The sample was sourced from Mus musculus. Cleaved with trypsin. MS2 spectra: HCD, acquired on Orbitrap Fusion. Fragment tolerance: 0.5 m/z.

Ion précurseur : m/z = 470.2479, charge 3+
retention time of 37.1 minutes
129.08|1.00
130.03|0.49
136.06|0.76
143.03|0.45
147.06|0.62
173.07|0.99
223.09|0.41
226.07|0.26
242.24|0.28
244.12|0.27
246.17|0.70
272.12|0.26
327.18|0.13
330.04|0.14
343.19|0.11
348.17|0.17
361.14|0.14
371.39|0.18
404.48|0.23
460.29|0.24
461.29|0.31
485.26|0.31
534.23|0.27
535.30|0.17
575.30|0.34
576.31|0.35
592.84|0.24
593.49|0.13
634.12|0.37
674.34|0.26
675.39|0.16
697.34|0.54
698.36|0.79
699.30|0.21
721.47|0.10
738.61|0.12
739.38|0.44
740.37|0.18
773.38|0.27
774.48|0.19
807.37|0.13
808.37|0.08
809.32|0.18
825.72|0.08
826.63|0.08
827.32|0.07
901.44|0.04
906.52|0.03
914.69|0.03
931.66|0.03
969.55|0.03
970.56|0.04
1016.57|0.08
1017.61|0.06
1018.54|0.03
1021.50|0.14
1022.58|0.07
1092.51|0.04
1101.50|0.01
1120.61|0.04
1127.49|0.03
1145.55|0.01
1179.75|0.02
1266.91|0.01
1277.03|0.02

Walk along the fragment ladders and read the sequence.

The precursor sits at m/z 470.2479 with charge 3+, so the neutral mass is 1407.722 Da.

The y-ion series, read from the C-terminus, with a start of 19.018 (water plus a proton):
y1 147.06: +128.04 = K/Q
y2 246.17: +99.11 = V
y3 361.14: +114.97 = D
y4 460.29: +99.15 = V
y5 575.30: +115.01 = D
y6 674.34: +99.04 = V
y7 773.38: +99.04 = V
y8 901.44: +128.06 = K/Q
y9 1016.57: +115.13 = D
y10 1179.75: +163.18 = Y
Gap between the last y ion and the whole peptide (MH+): 228.98 = a gap that fits D + N, or K/Q + T (order open)

So far the sequence reads [228.98]YD(K/Q)VVDVDV(K/Q), with masses in place of the unread parts.

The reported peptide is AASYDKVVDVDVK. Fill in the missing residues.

Gap 228.98 -> AAS (229.106)
The peptide's calculated mass is 1407.725 Da.

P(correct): 99%
Fragment annotation: y1-H2O at 129.08; immonium Y at 136.06; b2 at 143.03; y1 at 147.06; y2 at 246.17; y3-H2O at 343.19; y3 at 361.14; y4 at 460.29; y5 at 575.30; y11 2+ at 634.12; y6 at 674.34; y7 at 773.38; y8 at 901.44; y9 at 1016.57; y9 13C at 1017.61; b11-H2O at 1145.55; y10 at 1179.75